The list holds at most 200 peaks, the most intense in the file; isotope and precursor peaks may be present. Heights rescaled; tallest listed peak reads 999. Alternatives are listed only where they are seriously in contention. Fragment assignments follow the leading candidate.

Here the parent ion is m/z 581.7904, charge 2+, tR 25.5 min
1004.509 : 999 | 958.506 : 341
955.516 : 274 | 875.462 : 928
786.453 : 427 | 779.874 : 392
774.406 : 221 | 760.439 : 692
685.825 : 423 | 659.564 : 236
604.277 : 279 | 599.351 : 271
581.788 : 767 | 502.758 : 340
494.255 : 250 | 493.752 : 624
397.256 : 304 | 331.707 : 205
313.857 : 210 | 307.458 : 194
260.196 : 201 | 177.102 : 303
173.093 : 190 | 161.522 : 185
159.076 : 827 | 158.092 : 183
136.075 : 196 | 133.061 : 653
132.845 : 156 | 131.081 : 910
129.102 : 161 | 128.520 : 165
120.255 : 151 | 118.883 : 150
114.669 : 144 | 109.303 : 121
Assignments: 260.20 -> y2; 397.26 -> y3; 760.44 -> y6; 875.46 -> y7; 1004.51 -> y8; 502.76 -> y8^2+; 159.08 -> b2; 129.10 -> y1-H2O; 493.75 -> y8-H2O^2+; 131.08 -> a2; 581.79 -> precursor^2+; 136.08 -> Y immonium; 494.26 -> y8-H2O^2+ M+1
Proposed sequence: SAEDSYLHLK - 99%
Mods: none | Molecular formula: C51H79N13O18 | Share of listed intensity explained: 55% | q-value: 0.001 | Source protein: Putative transcriptional regulator YvhJ (yvhJ, A0A0D8FXJ1) | Residues: 150-159 | Measured neutral mass: 1161.566 Da | Order taken from the database: S1-A2, S5-L7, L9-K10

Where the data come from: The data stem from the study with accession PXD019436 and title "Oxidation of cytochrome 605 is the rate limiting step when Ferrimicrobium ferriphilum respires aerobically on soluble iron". Organism: Ferrimicrobium acidiphilum DSM 19497. The enzyme used for digestion was trypsin. Instrument = Orbitrap Fusion; fragmentation = HCD.